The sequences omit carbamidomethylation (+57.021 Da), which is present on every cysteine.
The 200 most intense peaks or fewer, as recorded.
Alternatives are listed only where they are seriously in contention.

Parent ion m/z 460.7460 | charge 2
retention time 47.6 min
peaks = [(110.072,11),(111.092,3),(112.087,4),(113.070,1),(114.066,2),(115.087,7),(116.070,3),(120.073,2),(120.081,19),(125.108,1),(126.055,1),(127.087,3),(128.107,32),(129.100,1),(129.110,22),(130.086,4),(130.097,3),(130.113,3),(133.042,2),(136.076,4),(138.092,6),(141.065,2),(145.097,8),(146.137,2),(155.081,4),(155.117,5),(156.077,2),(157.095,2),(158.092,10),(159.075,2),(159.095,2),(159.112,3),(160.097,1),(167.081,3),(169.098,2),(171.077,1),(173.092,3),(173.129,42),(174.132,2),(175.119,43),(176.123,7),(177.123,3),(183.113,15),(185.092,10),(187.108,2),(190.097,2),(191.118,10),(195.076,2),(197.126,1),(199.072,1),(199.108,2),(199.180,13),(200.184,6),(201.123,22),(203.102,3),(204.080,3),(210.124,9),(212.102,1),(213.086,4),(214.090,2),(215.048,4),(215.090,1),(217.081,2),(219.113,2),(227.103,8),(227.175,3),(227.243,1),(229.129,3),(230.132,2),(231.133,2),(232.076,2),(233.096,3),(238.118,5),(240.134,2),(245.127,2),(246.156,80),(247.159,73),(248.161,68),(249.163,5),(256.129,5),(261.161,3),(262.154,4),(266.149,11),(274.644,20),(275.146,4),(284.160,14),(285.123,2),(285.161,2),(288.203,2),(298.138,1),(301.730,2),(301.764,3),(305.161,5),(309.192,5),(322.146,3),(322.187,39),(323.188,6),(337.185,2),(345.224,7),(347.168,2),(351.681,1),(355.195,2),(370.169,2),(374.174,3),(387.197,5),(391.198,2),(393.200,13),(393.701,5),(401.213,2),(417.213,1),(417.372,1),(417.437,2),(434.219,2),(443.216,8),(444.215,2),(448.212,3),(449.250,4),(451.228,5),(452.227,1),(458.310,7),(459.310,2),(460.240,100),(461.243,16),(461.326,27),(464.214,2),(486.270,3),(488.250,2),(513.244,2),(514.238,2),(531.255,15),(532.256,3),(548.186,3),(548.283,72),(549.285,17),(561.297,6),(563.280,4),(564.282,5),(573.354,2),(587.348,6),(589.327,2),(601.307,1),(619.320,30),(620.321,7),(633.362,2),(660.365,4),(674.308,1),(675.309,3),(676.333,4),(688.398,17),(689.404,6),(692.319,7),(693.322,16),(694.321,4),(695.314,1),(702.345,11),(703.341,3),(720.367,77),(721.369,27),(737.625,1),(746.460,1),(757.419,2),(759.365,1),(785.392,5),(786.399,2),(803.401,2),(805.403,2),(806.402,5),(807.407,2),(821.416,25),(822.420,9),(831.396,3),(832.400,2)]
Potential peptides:
* VTTAPEFR, near certain
Modified residues: none
Formula: C41H65N11O13
Monoisotopic mass: 919.4763 Da
Mass error: +1.2 ppm
Share of listed intensity explained: 41%
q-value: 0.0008
Protein's organism: Homo sapiens
Measured neutral mass: 919.477 Da
Order not fixed by the main ion series: none
Fragment annotation: 112.087 imm R-NH3, 120.081 imm F, 145.097 internal TA-CO, 155.081 internal TA-H2O, 158.092 y1-NH3, 159.095 y1-NH3 M+1, 169.098 internal AP, 173.092 internal TA, 173.129 a2, 174.132 a2 M+1, 175.119 y1, 176.123 y1 M+1, 183.113 b2-H2O, 185.092 internal TT-H2O, 199.108 internal PE-CO, 201.123 b2, 203.102 internal TT, 227.103 internal PE, 274.644 y4++, 275.146 y4++ M+1, 284.160 b3-H2O, 285.161 b3-H2O M+1, 298.138 internal APE, 305.161 y2-NH3, 322.187 y2, 323.188 y2 M+1, 351.681 y6-H2O++, 355.195 b4-H2O, 451.228 y3, 531.255 y4-NH3, 532.256 y4-NH3 M+1, 548.283 y4, 549.285 y4 M+1, 601.307 y5-H2O, 619.320 y5, 620.321 y5 M+1, 720.367 y6, 721.369 y6 M+1, 803.401 y7-H2O, 821.416 y7, 822.420 y7 M+1

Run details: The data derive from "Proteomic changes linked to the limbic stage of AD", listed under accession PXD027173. Sampled organism(s): Homo sapiens. The sample: material: brain tissue, entorhinal cortex; clinical group: Alzheimer's disease (Braak stage III-IV); extract: NAS-d3 chemical acetylation, unenriched peptides (global proteome and acetylome). Protein digestion was performed with trypsin. Acquired on Q Exactive HF with HCD.